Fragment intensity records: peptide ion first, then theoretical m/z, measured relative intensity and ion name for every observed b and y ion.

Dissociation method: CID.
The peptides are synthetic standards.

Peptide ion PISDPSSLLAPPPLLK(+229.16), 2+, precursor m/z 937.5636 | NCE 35
mz=376.28 int=3 "y1"
mz=413.20 int=5 "b4"
mz=489.36 int=1 "y2"
mz=597.29 int=1 "b6"
mz=684.32 int=5 "b7"
mz=699.50 int=3 "y4"
mz=796.55 int=5 "y5"
mz=797.40 int=11 "b8"
mz=893.60 int=100 "y6"
mz=910.49 int=22 "b9"
mz=964.64 int=22 "y7"
mz=981.53 int=31 "b10"
mz=1077.72 int=7 "y8"
mz=1078.58 int=12 "b11"
mz=1190.81 int=1 "y9"

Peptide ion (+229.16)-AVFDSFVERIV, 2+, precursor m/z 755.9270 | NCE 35
mz=301.21 int=12 "b1"
mz=387.27 int=9 "y3"
mz=400.28 int=14 "b2"
mz=516.31 int=2 "y4"
mz=547.34 int=6 "b3"
mz=615.38 int=3 "y5"
mz=640.85 int=66 "b9^2+"
mz=662.37 int=98 "b4"
mz=697.39 int=29 "b10^2+"
mz=749.40 int=1 "b5"
mz=762.45 int=2 "y6"
mz=849.48 int=100 "y7"
mz=896.47 int=18 "b6"
mz=964.51 int=8 "y8"
mz=995.54 int=16 "b7"
mz=1111.58 int=18 "y9"
mz=1124.58 int=14 "b8"
mz=1210.65 int=13 "y10"

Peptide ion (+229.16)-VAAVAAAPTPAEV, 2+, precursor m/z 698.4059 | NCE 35
mz=415.22 int=25 "y4"
mz=471.31 int=2 "b3"
mz=570.38 int=7 "b4"
mz=613.32 int=60 "y6"
mz=641.42 int=10 "b5"
mz=684.36 int=26 "y7"
mz=712.46 int=42 "b6"
mz=755.39 int=5 "y8"
mz=783.49 int=100 "b7"
mz=826.43 int=5 "y9"
mz=925.50 int=1 "y10"
mz=981.59 int=45 "b9"
mz=1149.68 int=3 "b11"

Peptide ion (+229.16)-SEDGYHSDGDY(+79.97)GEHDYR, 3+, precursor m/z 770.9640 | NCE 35
mz=317.20 int=1 "b1"
mz=338.18 int=54 "y2"
mz=446.24 int=6 "b2"
mz=453.21 int=3 "y3"
mz=459.71 int=12 "b6^2+"
mz=503.23 int=8 "b7^2+"
mz=510.18 int=3 "y7^2+"
mz=560.74 int=23 "b8^2+"
mz=561.27 int=49 "b3"
mz=589.25 int=4 "b9^2+"
mz=590.27 int=9 "y4"
mz=596.21 int=11 "y9^2+"
mz=618.29 int=6 "b4"
mz=646.77 int=25 "b10^2+"
mz=653.72 int=2 "y10^2+"
mz=697.24 int=10 "y11^2+"
mz=719.31 int=5 "y5"
mz=776.33 int=2 "y6"
mz=781.36 int=19 "b5"
mz=796.79 int=2 "b12^2+"
mz=847.30 int=2 "y13^2+"
mz=861.31 int=11 "b13^2+"
mz=875.81 int=22 "y14^2+"
mz=918.42 int=9 "b6"
mz=929.84 int=11 "b14^2+"
mz=933.32 int=2 "y15^2+"
mz=987.35 int=100 "b15^2+"
mz=1005.45 int=2 "b7"
mz=1019.36 int=14 "y7"
mz=1068.89 int=3 "b16^2+"
mz=1120.47 int=11 "b8"
mz=1134.39 int=2 "y8"
mz=1191.41 int=18 "y9"
mz=1292.52 int=3 "b10"
mz=1306.44 int=4 "y10"
mz=1393.47 int=5 "y11"

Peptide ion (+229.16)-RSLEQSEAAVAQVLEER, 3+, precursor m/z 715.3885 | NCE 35
mz=237.16 int=2 "b2^2+"
mz=293.70 int=2 "b3^2+"
mz=304.16 int=21 "y2"
mz=358.22 int=11 "b4^2+"
mz=386.27 int=2 "b1"
mz=387.21 int=1 "y6^2+"
mz=422.73 int=9 "y7^2+"
mz=433.20 int=10 "y3"
mz=465.76 int=11 "b6^2+"
mz=473.30 int=2 "b2"
mz=507.78 int=3 "y9^2+"
mz=530.29 int=81 "b7^2+"
mz=543.30 int=2 "y10^2+"
mz=546.29 int=26 "y4"
mz=565.80 int=72 "b8^2+"
mz=586.39 int=6 "b3"
mz=601.32 int=100 "b9^2+"
mz=607.82 int=1 "y11^2+"
mz=645.36 int=30 "y5"
mz=650.86 int=60 "b10^2+"
mz=651.34 int=46 "y12^2+"
mz=686.38 int=54 "b11^2+"
mz=750.40 int=37 "b12^2+"
mz=773.42 int=34 "y6"
mz=779.89 int=1 "y14^2+"
mz=799.94 int=39 "b13^2+"
mz=836.43 int=1 "y15^2+"
mz=843.49 int=7 "b5"
mz=844.45 int=97 "y7"
mz=856.48 int=23 "b14^2+"
mz=879.95 int=1 "y16^2+"
mz=921.00 int=46 "b15^2+"
mz=930.52 int=4 "b6"
mz=943.52 int=41 "y8"
mz=985.52 int=21 "b16^2+"
mz=1014.56 int=25 "y9"
mz=1059.56 int=8 "b7"
mz=1085.59 int=21 "y10"
mz=1130.60 int=7 "b8"
mz=1201.64 int=14 "b9"
mz=1214.64 int=4 "y11"
mz=1300.71 int=6 "b10"
mz=1301.67 int=6 "y12"
mz=1371.74 int=4 "b11"
mz=1429.73 int=2 "y13"

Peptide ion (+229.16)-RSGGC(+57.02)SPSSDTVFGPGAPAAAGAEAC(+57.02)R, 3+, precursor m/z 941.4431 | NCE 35
mz=406.19 int=5 "y3"
mz=417.71 int=1 "b6^2+"
mz=473.30 int=2 "b2"
mz=487.23 int=7 "y10^2+"
mz=530.32 int=2 "b3"
mz=535.23 int=2 "y4"
mz=553.27 int=2 "b9^2+"
mz=599.79 int=13 "y13^2+"
mz=606.27 int=2 "y5"
mz=610.78 int=49 "b10^2+"
mz=628.30 int=11 "y14^2+"
mz=661.30 int=23 "b11^2+"
mz=663.29 int=15 "y6"
mz=701.83 int=6 "y15^2+"
mz=710.84 int=30 "b12^2+"
mz=734.33 int=9 "y7"
mz=751.36 int=1 "y16^2+"
mz=784.37 int=31 "b13^2+"
mz=801.89 int=3 "y17^2+"
mz=805.36 int=8 "y8"
mz=812.88 int=55 "b14^2+"
mz=834.41 int=7 "b6"
mz=859.40 int=2 "y18^2+"
mz=861.41 int=5 "b15^2+"
mz=876.40 int=5 "y9"
mz=889.92 int=28 "b16^2+"
mz=902.92 int=5 "y19^2+"
mz=925.44 int=72 "b17^2+"
mz=973.45 int=100 "y10"
mz=973.97 int=25 "b18^2+"
mz=1009.48 int=8 "b19^2+"
mz=1018.49 int=2 "b8"
mz=1044.49 int=6 "y11"
mz=1045.00 int=13 "b20^2+"
mz=1080.52 int=8 "b21^2+"
mz=1101.51 int=6 "y12"
mz=1105.53 int=1 "b9"
mz=1109.03 int=2 "b22^2+"
mz=1144.55 int=2 "b23^2+"
mz=1198.56 int=29 "y13"
mz=1209.07 int=12 "b24^2+"
mz=1219.03 int=1 "y26^2+"
mz=1220.55 int=3 "b10"
mz=1244.59 int=2 "b25^2+"
mz=1255.58 int=24 "y14"
mz=1321.60 int=4 "b11"
mz=1324.61 int=2 "b26^2+"
mz=1402.65 int=20 "y15"
mz=1420.67 int=14 "b12"
mz=1501.72 int=1 "y16"
mz=1567.74 int=12 "b13"
mz=1602.77 int=11 "y17"
mz=1624.76 int=11 "b14"
mz=1778.83 int=2 "b16"
mz=1849.87 int=2 "b17"

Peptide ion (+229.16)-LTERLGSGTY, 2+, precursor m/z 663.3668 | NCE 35
mz=283.13 int=7 "y2"
mz=340.15 int=1 "y3"
mz=343.25 int=28 "b1"
mz=377.20 int=2 "y7^2+"
mz=421.77 int=4 "b5^2+"
mz=427.18 int=5 "y4"
mz=441.72 int=7 "y8^2+"
mz=444.30 int=11 "b2"
mz=450.28 int=6 "b6^2+"
mz=484.20 int=2 "y5"
mz=492.24 int=5 "y9^2+"
mz=493.80 int=15 "b7^2+"
mz=522.31 int=14 "b8^2+"
mz=573.34 int=100 "b3"
mz=597.29 int=6 "y6"
mz=729.45 int=10 "b4"
mz=753.39 int=55 "y7"
mz=842.53 int=2 "b5"
mz=882.43 int=42 "y8"
mz=899.55 int=4 "b6"
mz=983.48 int=79 "y9"
mz=986.58 int=4 "b7"
mz=1043.60 int=4 "b8"
mz=1144.65 int=2 "b9"

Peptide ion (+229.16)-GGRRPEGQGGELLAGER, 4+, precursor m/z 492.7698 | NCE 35
mz=175.12 int=3 "y1"
mz=216.61 int=2 "y4^2+"
mz=273.16 int=4 "y5^2+"
mz=294.84 int=5 "b6^3+"
mz=304.16 int=1 "y2"
mz=328.71 int=1 "b4^2+"
mz=329.70 int=2 "y6^2+"
mz=356.54 int=2 "b8^3+"
mz=361.18 int=34 "y3"
mz=375.54 int=2 "b9^3+"
mz=394.55 int=7 "b10^3+"
mz=432.22 int=78 "y4"
mz=437.56 int=90 "b11^3+"
mz=441.76 int=3 "b6^2+"
mz=470.27 int=2 "b7^2+"
mz=475.26 int=100 "b12^3+"
mz=512.95 int=98 "b13^3+"
mz=536.63 int=55 "b14^3+"
mz=545.30 int=37 "y5"
mz=555.64 int=5 "b15^3+"
mz=562.81 int=2 "b9^2+"
mz=591.32 int=6 "b10^2+"
mz=598.65 int=15 "b16^3+"
mz=655.84 int=41 "b11^2+"
mz=656.42 int=28 "b4"
mz=658.39 int=8 "y6"
mz=712.38 int=41 "b12^2+"
mz=768.93 int=15 "b13^2+"

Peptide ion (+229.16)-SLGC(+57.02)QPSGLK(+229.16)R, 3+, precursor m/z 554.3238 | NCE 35
mz=175.12 int=17 "y1"
mz=317.20 int=25 "b1"
mz=351.74 int=12 "y4^2+"
mz=430.29 int=38 "b2"
mz=443.79 int=38 "y6^2+"
mz=487.31 int=50 "b3"
mz=532.38 int=8 "y2"
mz=587.83 int=12 "y8^2+"
mz=616.34 int=67 "y9^2+"
mz=647.34 int=46 "b4"
mz=672.88 int=38 "y10^2+"
mz=702.48 int=8 "y4"
mz=743.93 int=100 "b10^2+"
mz=775.40 int=71 "b5"
mz=789.51 int=8 "y5"
mz=886.57 int=25 "y6"
mz=959.48 int=4 "b7"

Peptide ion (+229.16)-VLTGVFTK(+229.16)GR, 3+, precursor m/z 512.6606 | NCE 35
mz=175.12 int=3 "y1"
mz=232.14 int=1 "y2"
mz=295.20 int=2 "y3^2+"
mz=329.24 int=8 "b1"
mz=345.73 int=2 "y4^2+"
mz=419.26 int=4 "y5^2+"
mz=442.32 int=5 "b2"
mz=468.80 int=3 "y6^2+"
mz=497.31 int=6 "y7^2+"
mz=543.37 int=2 "b3"
mz=547.83 int=9 "y8^2+"
mz=589.40 int=1 "y3"
mz=600.39 int=13 "b4"
mz=604.37 int=29 "y9^2+"
mz=652.92 int=17 "b8^2+"
mz=681.43 int=24 "b9^2+"
mz=690.45 int=100 "y4"
mz=699.46 int=15 "b5"
mz=837.51 int=2 "y5"
mz=846.53 int=3 "b6"
mz=1207.74 int=1 "y9"